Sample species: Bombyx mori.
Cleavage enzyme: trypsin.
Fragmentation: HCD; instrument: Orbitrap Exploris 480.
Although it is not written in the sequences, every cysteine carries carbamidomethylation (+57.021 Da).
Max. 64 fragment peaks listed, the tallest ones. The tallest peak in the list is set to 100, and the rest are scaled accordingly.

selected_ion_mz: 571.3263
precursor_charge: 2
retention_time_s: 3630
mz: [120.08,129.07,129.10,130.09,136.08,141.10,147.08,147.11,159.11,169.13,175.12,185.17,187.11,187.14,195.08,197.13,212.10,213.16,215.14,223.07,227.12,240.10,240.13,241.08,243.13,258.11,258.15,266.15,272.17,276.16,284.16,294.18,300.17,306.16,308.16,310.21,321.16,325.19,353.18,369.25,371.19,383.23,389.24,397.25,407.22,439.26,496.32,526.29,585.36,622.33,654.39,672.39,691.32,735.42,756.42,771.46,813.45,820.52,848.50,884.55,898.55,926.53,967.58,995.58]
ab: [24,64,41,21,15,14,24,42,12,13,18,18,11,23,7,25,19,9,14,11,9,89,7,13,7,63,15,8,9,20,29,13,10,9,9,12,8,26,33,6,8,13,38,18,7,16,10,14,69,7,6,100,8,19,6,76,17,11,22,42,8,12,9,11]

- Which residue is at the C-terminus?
  Lysine (K).

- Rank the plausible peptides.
  EQIVSPVIEK
ID confidence: 0.99

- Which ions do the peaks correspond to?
  - y1-H2O, 129.10
- y1-NH3, 130.09
- y1, 147.11
- int. VS-CO, 159.11
- int. PV-CO, 169.13
- int. IV-CO, 185.17
- int. VS, 187.11
- int. PV, 197.13
- int. IV, 213.16
- int. IE-CO, 215.14
- b2-H2O, 240.10
- b2-NH3, 241.08
- int. IE, 243.13
- b2, 258.11
- y2-H2O, 258.15
- int. VSP-H2O, 266.15
- y2, 276.16
- int. VSP, 284.16
- int. PVI, 310.21
- b3-H2O, 353.18
- b3, 371.19
- int. VSPV, 383.23
- y3, 389.24
- int. IVSP, 397.25
- int. PVIE, 439.26
- y5, 585.36
- y6-H2O, 654.39
- y6, 672.39
- y7, 771.46
- y8, 884.55
- y9-NH3, 995.58

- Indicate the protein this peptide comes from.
  Nesprin-1 (A0A8R2LZE5), residues 13884 to 13893; the same sequence is also encoded elsewhere (other genes: 8).

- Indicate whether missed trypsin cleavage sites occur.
  No, none.

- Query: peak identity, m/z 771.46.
  The peak at m/z 771.46 comes from y7, that is, the last 7 residues (VSPVIEK), charge 1+.

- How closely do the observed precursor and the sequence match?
  Calc. m/z 571.3268, error -0.9 ppm.